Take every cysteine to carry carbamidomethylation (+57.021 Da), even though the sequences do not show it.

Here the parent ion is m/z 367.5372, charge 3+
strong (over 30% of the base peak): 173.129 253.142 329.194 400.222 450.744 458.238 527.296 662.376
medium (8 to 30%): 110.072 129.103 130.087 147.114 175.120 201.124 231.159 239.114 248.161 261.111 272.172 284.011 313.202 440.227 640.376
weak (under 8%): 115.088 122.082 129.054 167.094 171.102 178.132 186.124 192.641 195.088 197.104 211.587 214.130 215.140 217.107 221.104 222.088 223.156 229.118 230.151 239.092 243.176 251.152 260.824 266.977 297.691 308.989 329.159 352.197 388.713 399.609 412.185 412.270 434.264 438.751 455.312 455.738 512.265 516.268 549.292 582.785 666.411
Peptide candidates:
1. SLTHLDSVTK, probability 99%
Calculated mass: 1099.5873 Da
Intensity explained: 33%
Bond coverage: 7 of 9
Protein match: Lys-63-specific deubiquitinase BRCC36 (BRCC3, P46736)
Protein positions: 252-261
Organism: Homo sapiens
Precursor neutral mass: 1099.590 Da
Residues whose order the peaks leave open: S1-L2, S7-V8
Ions assigned: 147.11: y1 +K, 248.16: y2 +T, 434.26: y4 +SV, 549.29: y5 +D, 662.38: y6 +L, 400.22: y7 2+ +H, 450.74: y8 2+ +T, 201.12: b2 +SL, 129.10: y1-H2O, 130.09: y1-NH3, 230.15: y2-H2O, 173.13: a2, 352.20: int. LTH, 110.07: H immonium

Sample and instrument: Source species: Homo sapiens. Fragmentation method: HCD.